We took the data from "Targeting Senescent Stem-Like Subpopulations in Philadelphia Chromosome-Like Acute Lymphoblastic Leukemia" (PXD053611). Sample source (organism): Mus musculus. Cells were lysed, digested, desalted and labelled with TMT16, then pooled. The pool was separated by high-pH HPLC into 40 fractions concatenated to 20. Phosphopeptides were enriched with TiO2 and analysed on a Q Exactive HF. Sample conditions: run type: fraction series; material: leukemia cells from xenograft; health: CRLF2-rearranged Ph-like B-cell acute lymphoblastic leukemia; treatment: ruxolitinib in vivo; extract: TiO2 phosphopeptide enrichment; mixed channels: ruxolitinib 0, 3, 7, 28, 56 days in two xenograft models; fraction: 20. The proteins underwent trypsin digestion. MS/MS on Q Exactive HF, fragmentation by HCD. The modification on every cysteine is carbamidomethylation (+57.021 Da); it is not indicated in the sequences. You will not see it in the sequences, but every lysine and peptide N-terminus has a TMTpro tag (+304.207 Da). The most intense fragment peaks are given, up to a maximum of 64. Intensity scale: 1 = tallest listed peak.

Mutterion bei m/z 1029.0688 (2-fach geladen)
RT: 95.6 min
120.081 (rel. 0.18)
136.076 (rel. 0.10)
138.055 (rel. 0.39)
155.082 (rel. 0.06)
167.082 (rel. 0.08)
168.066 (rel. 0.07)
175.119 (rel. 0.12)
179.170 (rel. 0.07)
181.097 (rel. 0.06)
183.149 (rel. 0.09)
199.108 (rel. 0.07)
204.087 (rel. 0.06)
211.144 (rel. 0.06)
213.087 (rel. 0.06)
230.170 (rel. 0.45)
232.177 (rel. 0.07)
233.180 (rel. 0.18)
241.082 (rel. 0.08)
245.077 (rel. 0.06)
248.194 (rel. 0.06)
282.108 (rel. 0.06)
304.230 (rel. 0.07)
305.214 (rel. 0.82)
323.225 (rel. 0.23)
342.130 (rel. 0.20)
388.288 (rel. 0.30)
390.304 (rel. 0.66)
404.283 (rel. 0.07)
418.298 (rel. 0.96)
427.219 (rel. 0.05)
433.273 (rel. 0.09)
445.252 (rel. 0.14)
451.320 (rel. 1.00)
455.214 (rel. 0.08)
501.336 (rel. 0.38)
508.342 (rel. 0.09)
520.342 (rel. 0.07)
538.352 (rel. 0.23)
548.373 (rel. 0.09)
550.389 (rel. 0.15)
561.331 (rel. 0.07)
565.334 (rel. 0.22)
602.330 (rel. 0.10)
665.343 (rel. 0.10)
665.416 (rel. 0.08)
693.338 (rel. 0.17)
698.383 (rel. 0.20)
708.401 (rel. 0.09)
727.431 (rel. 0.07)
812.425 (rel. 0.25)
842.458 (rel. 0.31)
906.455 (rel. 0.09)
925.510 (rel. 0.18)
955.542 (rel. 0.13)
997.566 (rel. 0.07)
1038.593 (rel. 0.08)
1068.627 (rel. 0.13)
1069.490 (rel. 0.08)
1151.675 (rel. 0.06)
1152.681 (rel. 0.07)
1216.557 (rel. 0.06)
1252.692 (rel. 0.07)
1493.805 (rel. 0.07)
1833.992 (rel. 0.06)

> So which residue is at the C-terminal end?
K (lysine).

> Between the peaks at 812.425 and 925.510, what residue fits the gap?
They sit 113.085 apart, and that matches leucine or isoleucine (L/I) (residue mass 113.084).

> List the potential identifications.
IM(+15.99)PEDIIINCSK [very high, 99%]

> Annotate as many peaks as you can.
whole tag = 305.214; int PED = 342.130; a1 = 390.304; b1 = 418.298; y1 = 451.320; int PEDI = 455.214; b2-CH4SO = 501.336; y2-H2O = 520.342; y2 = 538.352; b2 = 565.334; y3 = 698.383; b4-CH4SO = 727.431; y4 = 812.425; b5-CH4SO = 842.458; b5 = 906.455; y5 = 925.510; b6-CH4SO = 955.542; y6 = 1038.593; b7-CH4SO = 1068.627; y7 = 1151.675; y7 isotope = 1152.681

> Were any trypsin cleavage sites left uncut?
No missed cleavages.

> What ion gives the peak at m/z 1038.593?
For m/z 1038.593, the assignment is y6: the last 6 residues (IINCSK), charge 1+.

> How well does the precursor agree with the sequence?
Calculation gives m/z 1029.0670, hence an error of +1.8 ppm.

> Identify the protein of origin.
DNA topoisomerase 1 (Top1, Q04750), residues 379 to 390.